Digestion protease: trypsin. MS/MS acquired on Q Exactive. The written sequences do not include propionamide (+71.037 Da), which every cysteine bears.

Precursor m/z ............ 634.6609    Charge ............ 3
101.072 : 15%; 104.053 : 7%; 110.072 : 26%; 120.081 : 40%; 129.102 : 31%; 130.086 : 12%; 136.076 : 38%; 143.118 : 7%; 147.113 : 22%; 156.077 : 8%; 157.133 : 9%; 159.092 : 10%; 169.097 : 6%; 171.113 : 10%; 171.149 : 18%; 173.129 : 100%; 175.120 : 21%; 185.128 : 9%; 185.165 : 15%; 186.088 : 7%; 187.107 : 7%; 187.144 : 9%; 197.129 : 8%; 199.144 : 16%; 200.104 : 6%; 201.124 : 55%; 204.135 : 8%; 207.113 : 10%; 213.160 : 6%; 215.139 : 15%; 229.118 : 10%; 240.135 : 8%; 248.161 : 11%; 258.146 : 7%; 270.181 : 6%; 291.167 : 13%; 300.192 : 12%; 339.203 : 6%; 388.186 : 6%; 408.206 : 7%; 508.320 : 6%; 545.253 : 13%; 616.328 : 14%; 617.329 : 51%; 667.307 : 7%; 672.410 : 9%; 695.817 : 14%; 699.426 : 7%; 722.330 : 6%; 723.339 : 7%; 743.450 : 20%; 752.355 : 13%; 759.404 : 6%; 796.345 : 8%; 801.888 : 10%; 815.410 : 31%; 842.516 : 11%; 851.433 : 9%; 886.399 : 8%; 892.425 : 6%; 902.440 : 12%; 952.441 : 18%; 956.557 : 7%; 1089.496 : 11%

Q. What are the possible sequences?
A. TVVVITAEHGVEFNDSGK, 0.99

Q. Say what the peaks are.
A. a2 (173.129); b2 (201.124); imm. F (120.081); y1-H2O (129.102); imm. H (110.072); y1 (147.113); internal VV-CO (171.149); y9 (952.441); internal VV (199.144); internal IT (215.139); internal VI-CO (185.165); y13++ (695.817); y3 (291.167); y14++ (752.355); y10++ (545.253); y1-NH3 (130.086); b3 (300.192); y10 (1089.496); internal VE (229.118); y15++ (801.888); internal IT-CO (187.144); y16++ (851.433); internal IT-H2O (197.129); y2 (204.135); y7 (796.345); y6 (667.307); y2-NH3 (187.107); y4-H2O (388.186); internal VI (213.160)